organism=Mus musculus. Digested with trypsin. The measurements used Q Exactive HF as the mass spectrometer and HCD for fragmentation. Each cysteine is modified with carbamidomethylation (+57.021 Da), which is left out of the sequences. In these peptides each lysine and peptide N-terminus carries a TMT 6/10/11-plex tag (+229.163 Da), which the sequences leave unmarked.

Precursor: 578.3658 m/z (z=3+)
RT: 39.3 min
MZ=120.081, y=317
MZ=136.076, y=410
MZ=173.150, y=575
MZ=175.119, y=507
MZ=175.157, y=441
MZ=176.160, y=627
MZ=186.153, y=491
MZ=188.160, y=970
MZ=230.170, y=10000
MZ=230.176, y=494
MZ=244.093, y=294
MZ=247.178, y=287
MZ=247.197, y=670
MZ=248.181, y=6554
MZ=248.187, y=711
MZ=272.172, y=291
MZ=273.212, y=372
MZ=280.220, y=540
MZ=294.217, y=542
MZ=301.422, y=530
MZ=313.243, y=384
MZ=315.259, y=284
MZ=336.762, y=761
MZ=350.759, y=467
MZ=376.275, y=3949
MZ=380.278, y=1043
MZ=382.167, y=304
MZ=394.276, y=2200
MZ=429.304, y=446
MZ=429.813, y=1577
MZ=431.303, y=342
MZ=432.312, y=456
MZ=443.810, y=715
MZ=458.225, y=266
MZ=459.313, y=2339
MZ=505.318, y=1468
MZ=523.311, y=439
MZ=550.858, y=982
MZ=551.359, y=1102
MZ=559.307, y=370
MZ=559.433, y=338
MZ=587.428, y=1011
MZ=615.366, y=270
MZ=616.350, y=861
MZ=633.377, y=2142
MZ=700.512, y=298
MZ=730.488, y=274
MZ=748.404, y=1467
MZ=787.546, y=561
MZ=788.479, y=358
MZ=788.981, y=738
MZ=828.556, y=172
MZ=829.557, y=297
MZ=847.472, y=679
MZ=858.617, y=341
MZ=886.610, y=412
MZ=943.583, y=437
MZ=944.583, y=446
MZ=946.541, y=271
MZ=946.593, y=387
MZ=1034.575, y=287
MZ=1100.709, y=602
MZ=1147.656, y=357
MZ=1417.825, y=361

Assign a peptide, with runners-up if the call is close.
KLSVVDQEK (near certain)

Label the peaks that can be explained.
tag ion at 230.170 | b1++ at 294.217 | b2++ at 350.759 | y1 at 376.275 | b3++ at 394.276 | b4++ at 443.810 | y2 at 505.318 | b6++ at 550.858 | b6++ M+1 at 551.359 | a1 at 559.433 | b1 at 587.428 | y3-H2O at 615.366 | y3-NH3 at 616.350 | y3 at 633.377 | b2 at 700.512 | y4 at 748.404 | b3 at 787.546 | y5 at 847.472 | a4 at 858.617 | b4 at 886.610 | y6 at 946.541 | b6 at 1100.709